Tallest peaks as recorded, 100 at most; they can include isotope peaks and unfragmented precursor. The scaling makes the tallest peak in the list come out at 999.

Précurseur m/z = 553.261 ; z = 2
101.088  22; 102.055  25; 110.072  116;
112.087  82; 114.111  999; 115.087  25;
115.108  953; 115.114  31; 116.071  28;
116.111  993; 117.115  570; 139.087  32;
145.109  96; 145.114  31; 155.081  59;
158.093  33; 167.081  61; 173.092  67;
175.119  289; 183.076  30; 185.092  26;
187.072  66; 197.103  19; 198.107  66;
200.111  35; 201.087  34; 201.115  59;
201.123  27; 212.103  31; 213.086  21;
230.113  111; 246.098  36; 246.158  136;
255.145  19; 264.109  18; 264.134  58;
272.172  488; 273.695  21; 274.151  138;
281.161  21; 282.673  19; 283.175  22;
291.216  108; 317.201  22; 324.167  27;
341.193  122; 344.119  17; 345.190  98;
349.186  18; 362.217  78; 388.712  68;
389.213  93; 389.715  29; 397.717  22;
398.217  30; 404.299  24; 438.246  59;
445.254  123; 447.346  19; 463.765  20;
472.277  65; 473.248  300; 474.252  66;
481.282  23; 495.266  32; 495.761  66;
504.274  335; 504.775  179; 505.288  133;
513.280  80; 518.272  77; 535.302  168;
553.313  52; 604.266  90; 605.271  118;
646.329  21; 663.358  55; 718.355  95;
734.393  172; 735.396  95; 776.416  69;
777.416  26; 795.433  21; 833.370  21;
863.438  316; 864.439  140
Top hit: [+144.1021]-EAQPPS[+79.9663]PR
Confidence: very strong, 99%
Molecular formula: C41[13C]3H73N13[15N]O17P
Backbone bonds with an ion: 5 of 7
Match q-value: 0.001
From protein: Ubiquitin carboxyl-terminal hydrolase 20 (Usp20, Q8C6M1)
Location: 364-371
Precursor neutral mass: 1104.507 Da
Order not fixed by the main ion series: P4-S6
Fragment ions: 175.119 [y1] | 272.172 [y2] | 274.151 [b1] | 345.190 [b2] | 473.248 [b3] | 158.093 [y1-NH3] | 255.145 [y2-NH3] | 341.193 [y3-H3PO4] | 438.246 [y4-H3PO4] | 535.302 [y5-H3PO4] | 663.358 [y6-H3PO4] | 734.393 [y7-H3PO4] | 246.158 [a1] | 445.254 [a3] | 504.274 [precursor-H3PO4^2] | 102.055 [imm(E)] | 112.087 [imm(R-NH3)] | 145.109 [tag ion] | 114.111 [reporter] | 115.108 [reporter] | 115.114 [reporter] | 116.111 [reporter] | 117.115 [reporter] | 474.252 [b3 M+1] | 504.775 [precursor-H3PO4^2 M+1] | 735.396 [y7-H3PO4 M+1]

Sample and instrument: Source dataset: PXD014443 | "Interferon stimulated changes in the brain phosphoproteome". The origin of the sample is Mus musculus. Digestion of the proteins employed trypsin. What were the spectra measured on? Q Exactive.